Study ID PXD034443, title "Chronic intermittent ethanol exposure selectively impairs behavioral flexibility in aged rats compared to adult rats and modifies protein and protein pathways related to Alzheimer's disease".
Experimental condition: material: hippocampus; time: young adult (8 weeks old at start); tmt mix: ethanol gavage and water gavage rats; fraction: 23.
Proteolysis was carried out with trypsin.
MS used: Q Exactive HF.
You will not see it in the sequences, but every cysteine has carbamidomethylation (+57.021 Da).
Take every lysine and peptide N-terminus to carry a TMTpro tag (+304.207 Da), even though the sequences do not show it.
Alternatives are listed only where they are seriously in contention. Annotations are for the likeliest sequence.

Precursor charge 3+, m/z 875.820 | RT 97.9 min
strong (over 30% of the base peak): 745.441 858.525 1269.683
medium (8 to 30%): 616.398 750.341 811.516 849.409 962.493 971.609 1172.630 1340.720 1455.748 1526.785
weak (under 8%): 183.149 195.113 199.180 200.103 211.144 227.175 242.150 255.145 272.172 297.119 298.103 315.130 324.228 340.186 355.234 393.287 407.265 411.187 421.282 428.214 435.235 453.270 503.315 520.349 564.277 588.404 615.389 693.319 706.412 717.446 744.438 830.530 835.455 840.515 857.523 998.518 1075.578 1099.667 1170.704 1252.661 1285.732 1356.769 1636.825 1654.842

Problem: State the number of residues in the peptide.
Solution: Peptide length = 21 residues.

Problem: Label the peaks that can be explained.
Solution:
272.172  y(2) +PR
435.235  y(3) +Y
564.277  y(4) +E
693.319  y(5) +E
750.341  y(6) +G
849.409  y(7) +V
962.493  y(8) +I
1075.578  y(9) +I
1172.630  y(10) +P
1269.683  y(11) +P
1340.720  y(12) +A
1455.748  y(13) +D
1526.785  y(14) +A
1654.842  y(15) +Q
503.315  b(2) +TP
616.398  b(3) +I
745.441  b(4) +E
858.525  b(5) +I
971.609  b(6) +L
1099.667  b(7) +Q
1170.704  b(8) +A
1285.732  b(9) +D
1356.769  b(10) +A
255.145  y(2)-NH3
1252.661  y(11)-NH3
1636.825  y(15)-H2O
840.515  b(5)-H2O
588.404  a(3)
717.446  a(4)
830.530  a(5)
183.149  PI-CO internal
195.113  PP internal
199.180  IL-CO internal
200.103  QA internal
211.144  PI internal
227.175  IL internal
242.150  LQ internal
315.130  QAD internal
324.228  PII internal
340.186  PIE internal
355.234  ILQ internal
421.282  PPII internal
428.214  LQAD internal
453.270  PIEI internal
520.349  PPIIV internal

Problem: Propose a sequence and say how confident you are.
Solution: TPIEILQADAPPIIVGEEYPR
Probability: 99%